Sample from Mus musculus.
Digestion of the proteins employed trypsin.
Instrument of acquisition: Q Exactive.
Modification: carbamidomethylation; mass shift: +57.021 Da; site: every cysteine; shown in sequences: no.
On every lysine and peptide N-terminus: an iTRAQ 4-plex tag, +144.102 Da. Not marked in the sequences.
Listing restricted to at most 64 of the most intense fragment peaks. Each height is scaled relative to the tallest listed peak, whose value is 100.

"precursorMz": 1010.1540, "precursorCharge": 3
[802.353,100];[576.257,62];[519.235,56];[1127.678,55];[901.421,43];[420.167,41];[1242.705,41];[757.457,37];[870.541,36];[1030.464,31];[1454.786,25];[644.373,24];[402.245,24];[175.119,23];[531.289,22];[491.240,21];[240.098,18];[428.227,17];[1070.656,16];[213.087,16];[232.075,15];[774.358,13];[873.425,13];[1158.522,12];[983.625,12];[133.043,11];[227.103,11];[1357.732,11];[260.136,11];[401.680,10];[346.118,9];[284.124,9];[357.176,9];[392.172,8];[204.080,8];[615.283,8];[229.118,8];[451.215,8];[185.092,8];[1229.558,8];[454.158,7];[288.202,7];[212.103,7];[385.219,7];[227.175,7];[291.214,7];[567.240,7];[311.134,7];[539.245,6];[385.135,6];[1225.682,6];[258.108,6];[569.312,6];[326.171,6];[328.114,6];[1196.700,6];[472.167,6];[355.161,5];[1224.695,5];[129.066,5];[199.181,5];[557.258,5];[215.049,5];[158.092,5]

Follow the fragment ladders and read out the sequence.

Charge 3+ and m/z 1010.1540 put the neutral mass of the precursor at 3027.440 Da.

y-ion series, C-terminus onward, starting at 19.018 (water plus a proton):
y1 175.119: +156.101 = R
y2 288.202: +113.083 = L/I
y3 402.245: +114.043 = N
y4 531.289: +129.044 = E
y5 644.373: +113.084 = L/I
y6 757.457: +113.084 = L/I
y7 870.541: +113.084 = L/I
y8 983.625: +113.084 = L/I
y9 1070.656: +87.031 = S
y10 1127.678: +57.022 = G
y11 1242.705: +115.027 = possibly D
y12 1357.732: +115.027 = D
y13 1454.786: +97.054 = P
Step from the final y ion to the whole peptide (MH+): 1573.66 = an unassigned stretch

The b series is read from the N-terminus and starts from a proton (1.007):
b1 260.136: +259.129 = D with the terminal +144.10
b2 420.167: +160.031 = C(+57.02)
b3 519.235: +99.068 = V
b4 576.257: +57.022 = G
b6 802.353: +226.096 = a gap (could be E + P, in either order)
b7 901.421: +99.068 = V
b8 1030.464: +129.043 = E
b9 1158.522: +128.058 = Q
b10 1229.558: +71.036 = A

From b 1229.558, y 1454.786 and the neutral mass: 345.11 = an unassigned stretch

Sequence with mass gaps: DCVG[226.096]VEQA[345.11]PD[115.027]GSLLLLENLR. Each L may be isoleucine.

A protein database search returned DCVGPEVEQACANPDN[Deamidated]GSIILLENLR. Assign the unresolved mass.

226.096: PE, 226.095 by calculation
345.11: C[Carbamidomethyl]AN, 345.111 by calculation
115.027: N[Deamidated], 115.027 by calculation
Calculated mass 3027.440 Da; observed 3027.440 Da.

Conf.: high
Peaks accounted for:
* 802.353 = b6
* 576.257 = b4
* 519.235 = b3
* 1127.678 = y10
* 901.421 = b7
* 420.167 = b2
* 1242.705 = y11
* 757.457 = y6
* 870.541 = y7
* 1030.464 = b8
* 1454.786 = y13
* 644.373 = y5
* 402.245 = y3
* 175.119 = y1
* 531.289 = y4
* 491.240 = a3
* 240.098 = EQ-H2O internal
* 1070.656 = y9
* 213.087 = PD internal
* 232.075 = AC internal
* 774.358 = a6
* 873.425 = a7
* 1158.522 = b9
* 983.625 = y8
* 133.043 = immonium C(cam)
* 227.103 = PE internal
* 1357.732 = y12
* 260.136 = b1
* 346.118 = CAN internal
* 284.124 = GPE internal
* 357.176 = VEQ internal
* 392.172 = a2
* 204.080 = AC-CO internal
* 229.118 = EV internal
* 185.092 = PD-CO internal
* 1229.558 = b10
* 288.202 = y2
* 212.103 = NP internal
* 385.219 = y3-NH3
* 227.175 = II internal
* 385.135 = PDN[Deamidated]G internal
* 1225.682 = y11-NH3
* 258.108 = EQ internal
* 326.171 = PEV internal
* 328.114 = PDN[Deamidated] internal
* 472.167 = PDN[Deamidated]GS internal
* 1224.695 = y11-H2O
* 199.181 = II-CO internal
* 158.092 = y1-NH3